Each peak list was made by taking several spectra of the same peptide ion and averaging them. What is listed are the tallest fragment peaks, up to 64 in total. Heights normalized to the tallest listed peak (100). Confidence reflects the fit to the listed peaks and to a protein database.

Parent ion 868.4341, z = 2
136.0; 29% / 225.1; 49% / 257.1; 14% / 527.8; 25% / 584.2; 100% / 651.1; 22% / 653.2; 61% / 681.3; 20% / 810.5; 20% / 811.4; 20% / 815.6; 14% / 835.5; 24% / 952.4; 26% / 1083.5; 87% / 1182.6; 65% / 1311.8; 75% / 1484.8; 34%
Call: DHTAEVEAVTVHATQK
Confidence: good, 90%
PTMs: none | Explained intensity: 72%
Assignments:
584.2: y5
1083.5: y10
1182.6: y11 +V
1311.8: y12 +E
653.2: b6
952.4: b9 +EAV
681.3: b13 2+
257.1: y2-H2O
225.1: a2

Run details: The biological source of the sample is Zea mays. How were the ions fragmented? By HCD. Expect fragment mass errors of up to 0.5 m/z.